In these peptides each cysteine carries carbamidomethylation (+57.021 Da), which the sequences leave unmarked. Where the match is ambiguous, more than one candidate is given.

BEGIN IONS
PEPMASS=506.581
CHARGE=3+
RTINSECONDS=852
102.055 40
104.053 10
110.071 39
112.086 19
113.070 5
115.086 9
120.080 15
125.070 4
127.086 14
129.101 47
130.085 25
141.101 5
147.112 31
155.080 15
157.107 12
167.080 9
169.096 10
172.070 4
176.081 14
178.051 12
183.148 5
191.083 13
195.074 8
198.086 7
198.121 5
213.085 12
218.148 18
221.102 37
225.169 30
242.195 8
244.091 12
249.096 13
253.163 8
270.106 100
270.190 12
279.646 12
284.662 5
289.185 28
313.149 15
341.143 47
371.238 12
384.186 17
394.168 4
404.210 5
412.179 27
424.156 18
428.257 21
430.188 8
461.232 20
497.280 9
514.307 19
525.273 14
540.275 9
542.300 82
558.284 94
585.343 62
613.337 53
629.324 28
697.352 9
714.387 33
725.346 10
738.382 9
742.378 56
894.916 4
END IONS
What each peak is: 147.11 is y1 +K | 218.15 is y2 +A | 289.19 is y3 +A | 404.21 is y4 +D | 461.23 is y5 +G | 558.28 is y6 +P | 279.65 is y6^2 | 629.32 is y7 +A | 270.19 is b2 +RL | 371.24 is b3 +T | 428.26 is b4 +G | 542.30 is b5 +N | 613.34 is b6 +A | 742.38 is b7 +E | 129.10 is y1-H2O | 130.09 is y1-NH3 | 540.28 is y6-H2O | 253.16 is b2-NH3 | 127.09 is b2-NH3^2 | 525.27 is b5-NH3 | 725.35 is b7-NH3 | 242.20 is a2 | 514.31 is a5 | 585.34 is a6 | 714.39 is a7 | 141.10 is int. AP-CO | 155.08 is int. PG | 169.10 is int. AP | 172.07 is int. GN | 244.09 is int. GDA | 270.11 is int. PGD | 341.14 is int. APGD | 412.18 is int. PGDAA | 102.06 is imm E | 104.05 is imm M | 112.09 is imm R-NH3
Top candidate: RLTGNAEM(+15.99)APGDAAK 0.99
Mods: oxidation on M8
Calculated monoisotopic mass: 1516.7304 Da
Intensity explained: 74%
Backbone bonds with an ion: 13 of 14
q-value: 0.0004
Source protein: Large ribosomal subunit protein bL35 (rpmI, O88059)
Location: 43-57
Protein's organism: Streptomyces coelicolor
Precursor neutral mass: 1516.721 Da
Order not shown by the fragments: R1-L2

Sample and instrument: Source species: Streptomyces coelicolor A3(2). Sample details: strain: A3(2); material: 70S ribosome fraction; genotype: wblC deletion mutant; treatment: tetracycline; dose: 0.25 µg/ml; time: 2 h. Protein digestion was performed with trypsin. Instrument: Q Exactive; fragmentation: HCD.